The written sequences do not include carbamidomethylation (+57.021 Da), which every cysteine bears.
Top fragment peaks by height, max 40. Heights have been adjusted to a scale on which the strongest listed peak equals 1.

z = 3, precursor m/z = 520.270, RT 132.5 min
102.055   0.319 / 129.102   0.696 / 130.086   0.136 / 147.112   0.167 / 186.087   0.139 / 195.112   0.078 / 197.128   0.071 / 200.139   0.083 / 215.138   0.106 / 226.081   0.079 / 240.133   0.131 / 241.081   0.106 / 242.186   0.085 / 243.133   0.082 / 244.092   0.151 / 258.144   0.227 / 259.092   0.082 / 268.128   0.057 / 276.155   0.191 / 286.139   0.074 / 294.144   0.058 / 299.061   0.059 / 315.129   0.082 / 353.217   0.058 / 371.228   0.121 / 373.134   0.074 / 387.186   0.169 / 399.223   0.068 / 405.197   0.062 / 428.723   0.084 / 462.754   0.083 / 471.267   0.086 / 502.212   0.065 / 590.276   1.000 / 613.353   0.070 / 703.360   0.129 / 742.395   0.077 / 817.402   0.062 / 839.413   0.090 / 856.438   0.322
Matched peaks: 147.112 is y1; 276.155 is y2; 405.197 is y3; 590.276 is y5; 703.360 is y6; 817.402 is y7; 242.186 is b2; 371.228 is b3; 613.353 is b5; 742.395 is b6; 856.438 is b7; 428.723 is b7 2+; 129.102 is y1-H2O; 130.086 is y1-NH3; 258.144 is y2-H2O; 387.186 is y3-H2O; 502.212 is y4-NH3; 353.217 is b3-H2O; 839.413 is b7-NH3; 186.087 is internal AN; 215.138 is internal EL-CO; 226.081 is internal EN-H2O; 241.081 is internal EE-H2O; 243.133 is internal EL; 244.092 is internal EN; 259.092 is internal EE; 315.129 is internal ANE; 373.134 is internal EEN; 102.055 is E immonium
Possible peptides:
  IKELEENIANEEK (0.99)
PTMs: none | Molecular formula: C66H111N17O26 | Cleavages seen: 9 of 12 | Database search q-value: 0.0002 | Observed mass: 1557.788 Da | Stretches of unproven order: I1-K2, L4-E5, A9-N10

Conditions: The sample originates from Brugia malayi. The sample: material: whole worms; time: adult male; treatment: PNGase F deglycosylation in 18O water; extract: total tryptic peptides (no enrichment). Digestion of the proteins employed trypsin. These spectra were measured on Q Exactive.